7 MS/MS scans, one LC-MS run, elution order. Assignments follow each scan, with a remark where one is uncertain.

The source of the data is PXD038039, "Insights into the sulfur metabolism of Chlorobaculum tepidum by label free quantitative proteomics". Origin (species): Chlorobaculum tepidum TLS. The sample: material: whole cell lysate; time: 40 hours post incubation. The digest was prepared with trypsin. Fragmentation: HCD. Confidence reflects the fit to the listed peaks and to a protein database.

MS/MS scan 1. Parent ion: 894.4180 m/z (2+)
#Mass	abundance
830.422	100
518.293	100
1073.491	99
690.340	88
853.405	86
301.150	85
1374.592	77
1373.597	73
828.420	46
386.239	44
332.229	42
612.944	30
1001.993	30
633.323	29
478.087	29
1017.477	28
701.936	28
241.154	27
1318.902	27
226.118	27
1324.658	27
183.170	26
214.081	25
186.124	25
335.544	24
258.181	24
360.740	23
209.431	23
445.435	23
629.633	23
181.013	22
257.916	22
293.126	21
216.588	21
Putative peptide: ATAGLGNEGYYGDGEGKK via the M+1 peak [90%]
Molecular formula: C76H115N21O29
Peak labels: GK internal (186.124), b3-H2O (226.118), y2-NH3 (258.181), b4 (301.150), y3 (332.229), y5 (518.293), y6 (633.323), y7 (690.340), y8 (853.405), y10 (1073.491), y13 (1373.597), y13 iso1 (1374.592)

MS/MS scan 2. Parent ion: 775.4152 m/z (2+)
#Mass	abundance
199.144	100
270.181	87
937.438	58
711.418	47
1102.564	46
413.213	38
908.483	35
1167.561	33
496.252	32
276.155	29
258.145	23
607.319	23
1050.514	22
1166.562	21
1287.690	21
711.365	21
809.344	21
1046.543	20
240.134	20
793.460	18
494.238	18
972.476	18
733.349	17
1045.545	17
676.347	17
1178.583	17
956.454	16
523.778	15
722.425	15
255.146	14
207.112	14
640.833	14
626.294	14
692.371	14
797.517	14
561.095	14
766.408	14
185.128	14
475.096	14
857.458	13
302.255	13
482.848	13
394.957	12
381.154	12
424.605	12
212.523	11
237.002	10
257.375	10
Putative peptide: VVAIGHDALLM[Oxidation]HEK via the M+1 peak [99%]
Molecular formula: C68H113N19O20S
Peak labels: b2 (199.144), y2-H2O (258.145), b3 (270.181), y2 (276.155), GHDA internal (381.154), y3 (413.213), y4-CH4SO (496.252), b7 (692.371), y7-CH4SO (793.460), y7 (857.458), y8-CH4SO (908.483), y8 (972.476), y9-CH4SO (1045.545), y9-CH4SO iso1 (1046.543), y10-CH4SO (1102.564), y10 (1166.562), y10 iso1 (1167.561)

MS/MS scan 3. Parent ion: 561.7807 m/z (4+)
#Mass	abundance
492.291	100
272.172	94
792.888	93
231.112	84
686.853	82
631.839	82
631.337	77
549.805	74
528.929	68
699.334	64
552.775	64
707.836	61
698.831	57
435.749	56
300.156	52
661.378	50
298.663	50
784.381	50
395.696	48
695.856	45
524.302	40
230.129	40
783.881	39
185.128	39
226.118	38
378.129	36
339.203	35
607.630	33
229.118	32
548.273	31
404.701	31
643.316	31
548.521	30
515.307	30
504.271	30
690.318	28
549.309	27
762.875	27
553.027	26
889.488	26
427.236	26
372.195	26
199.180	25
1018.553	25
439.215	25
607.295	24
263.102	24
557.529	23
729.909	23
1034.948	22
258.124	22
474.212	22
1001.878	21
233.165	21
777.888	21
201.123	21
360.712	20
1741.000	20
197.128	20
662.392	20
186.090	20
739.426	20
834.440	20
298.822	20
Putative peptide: unidentified

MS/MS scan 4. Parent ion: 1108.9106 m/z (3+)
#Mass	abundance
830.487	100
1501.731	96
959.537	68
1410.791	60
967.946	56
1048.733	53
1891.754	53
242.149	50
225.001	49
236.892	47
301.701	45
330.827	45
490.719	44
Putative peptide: IQSIVKELNNENIDVIYYTDEPQVFIAR via the M+1 peak [55%]
Peak labels: b2 (242.149), y7 (830.487), y8 (959.537), y12 (1501.731)

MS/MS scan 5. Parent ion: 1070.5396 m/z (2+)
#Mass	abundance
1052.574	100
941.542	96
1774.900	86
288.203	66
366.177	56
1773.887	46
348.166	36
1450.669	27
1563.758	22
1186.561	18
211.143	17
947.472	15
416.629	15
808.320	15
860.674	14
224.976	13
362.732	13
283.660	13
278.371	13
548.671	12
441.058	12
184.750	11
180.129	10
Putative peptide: DIHPLLTYFAYANPSFNR via the M+1 peak [60%]
Peak labels: b3-H2O (348.166), b3 (366.177), y16-NH3++ (947.472), y10 (1186.561), y12 (1450.669), y13 (1563.758), y15 (1773.887), y15 iso1 (1774.900)

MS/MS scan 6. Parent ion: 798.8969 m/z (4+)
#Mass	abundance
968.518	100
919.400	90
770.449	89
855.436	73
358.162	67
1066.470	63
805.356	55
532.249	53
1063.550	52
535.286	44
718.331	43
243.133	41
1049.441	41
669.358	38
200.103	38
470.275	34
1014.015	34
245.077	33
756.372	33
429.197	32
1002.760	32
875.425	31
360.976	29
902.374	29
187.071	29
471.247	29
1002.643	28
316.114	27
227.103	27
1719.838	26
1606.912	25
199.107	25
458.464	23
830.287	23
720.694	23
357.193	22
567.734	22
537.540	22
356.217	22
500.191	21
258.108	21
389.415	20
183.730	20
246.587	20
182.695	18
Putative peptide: TGKTFPENPEEQLRGAISAVFNSWNNER via the M+1 peak [90%]
Molecular formula: C139H211N41O46
Peak labels: y4 (532.249), b5 (535.286), y5 (718.331), y6 (805.356), b8 (875.425), y7-NH3 (902.374), y7 (919.400), b19++ (1014.015), y8-NH3 (1049.441), b20++ (1063.550), y8 (1066.470)

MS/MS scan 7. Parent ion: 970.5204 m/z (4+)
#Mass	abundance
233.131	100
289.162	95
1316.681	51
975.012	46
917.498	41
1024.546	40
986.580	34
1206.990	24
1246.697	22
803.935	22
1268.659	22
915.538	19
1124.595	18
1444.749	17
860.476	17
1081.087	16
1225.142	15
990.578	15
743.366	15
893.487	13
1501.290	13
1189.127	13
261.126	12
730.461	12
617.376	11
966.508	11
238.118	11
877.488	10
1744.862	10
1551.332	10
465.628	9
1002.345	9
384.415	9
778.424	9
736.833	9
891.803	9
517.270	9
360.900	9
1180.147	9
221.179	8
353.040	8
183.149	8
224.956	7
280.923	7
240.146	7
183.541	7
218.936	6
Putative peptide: M[Oxidation]IPLGLHVLGQAPSAESLVDNLALLVSHSRPELDNR via the M+1 peak [90%]
Molecular formula: C169H281N49O53S
Peak labels: a2 (233.131), b2 (261.126), y2 (289.162), y4 (517.270), PLGLHV internal (617.376), y6 (743.366), b7 (778.424), y14++ (803.935), y15++ (860.476), b8 (877.488), y16++ (917.498), y17-NH3++ (966.508), y17++ (975.012), b9 (990.578), y18++ (1024.546), y19++ (1081.087), y20++ (1124.595), y21++ (1189.127), b12 (1246.697), y24++ (1316.681), y27++ (1444.749), y28++ (1501.290)